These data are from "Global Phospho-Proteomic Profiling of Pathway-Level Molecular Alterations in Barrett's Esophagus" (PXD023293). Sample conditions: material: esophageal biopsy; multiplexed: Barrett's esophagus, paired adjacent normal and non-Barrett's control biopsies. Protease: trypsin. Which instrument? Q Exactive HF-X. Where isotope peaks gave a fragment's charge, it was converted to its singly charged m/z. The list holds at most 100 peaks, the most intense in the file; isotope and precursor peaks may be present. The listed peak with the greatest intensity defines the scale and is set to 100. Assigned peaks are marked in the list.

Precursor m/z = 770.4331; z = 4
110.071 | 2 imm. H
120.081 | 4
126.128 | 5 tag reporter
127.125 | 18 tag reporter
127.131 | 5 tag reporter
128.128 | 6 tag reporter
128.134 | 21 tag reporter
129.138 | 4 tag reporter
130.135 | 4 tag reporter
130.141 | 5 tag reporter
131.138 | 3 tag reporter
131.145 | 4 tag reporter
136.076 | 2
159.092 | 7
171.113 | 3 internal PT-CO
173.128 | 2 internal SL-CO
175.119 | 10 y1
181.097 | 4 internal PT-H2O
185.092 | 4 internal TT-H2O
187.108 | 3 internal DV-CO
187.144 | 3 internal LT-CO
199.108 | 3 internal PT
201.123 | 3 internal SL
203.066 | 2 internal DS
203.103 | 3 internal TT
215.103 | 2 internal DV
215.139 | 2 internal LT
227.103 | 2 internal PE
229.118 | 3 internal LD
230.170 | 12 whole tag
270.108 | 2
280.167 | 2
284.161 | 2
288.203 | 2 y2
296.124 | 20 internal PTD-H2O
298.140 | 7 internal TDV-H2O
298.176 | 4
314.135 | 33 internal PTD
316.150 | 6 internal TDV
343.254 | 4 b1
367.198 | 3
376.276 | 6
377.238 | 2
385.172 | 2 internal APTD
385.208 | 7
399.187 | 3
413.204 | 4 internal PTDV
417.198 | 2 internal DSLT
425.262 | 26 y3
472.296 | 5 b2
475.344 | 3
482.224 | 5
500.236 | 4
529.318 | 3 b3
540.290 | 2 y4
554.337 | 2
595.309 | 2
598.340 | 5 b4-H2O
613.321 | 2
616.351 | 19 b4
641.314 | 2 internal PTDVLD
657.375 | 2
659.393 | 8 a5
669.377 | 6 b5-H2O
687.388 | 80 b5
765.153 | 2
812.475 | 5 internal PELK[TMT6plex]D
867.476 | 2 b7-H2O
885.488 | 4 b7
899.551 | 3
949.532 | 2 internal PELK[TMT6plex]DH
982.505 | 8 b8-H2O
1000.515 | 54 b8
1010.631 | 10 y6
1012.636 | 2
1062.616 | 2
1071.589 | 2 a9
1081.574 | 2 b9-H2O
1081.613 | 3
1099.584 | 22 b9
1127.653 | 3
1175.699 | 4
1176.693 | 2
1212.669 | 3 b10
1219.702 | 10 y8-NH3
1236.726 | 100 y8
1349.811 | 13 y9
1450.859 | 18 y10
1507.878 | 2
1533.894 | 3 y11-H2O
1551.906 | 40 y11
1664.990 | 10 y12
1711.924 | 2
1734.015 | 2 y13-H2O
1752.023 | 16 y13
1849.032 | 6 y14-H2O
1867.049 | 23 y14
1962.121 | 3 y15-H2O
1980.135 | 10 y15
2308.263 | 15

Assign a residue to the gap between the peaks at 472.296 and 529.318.
The separation is 57.022, consistent with glycine (G) at residue mass 57.021.

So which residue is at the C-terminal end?
Arginine, symbol R.

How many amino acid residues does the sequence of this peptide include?
It contains 24 residues.

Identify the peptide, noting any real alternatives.
[TMT6plex]-LEGSAPTDVLDSLTTIPELK[TMT6plex]DHLR (99%)

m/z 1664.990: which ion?
You are looking at y12 at m/z 1664.990, which corresponds to the last 12 residues (LTTIPELKDHLR), charge 1+.

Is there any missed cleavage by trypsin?
1 found, after K20.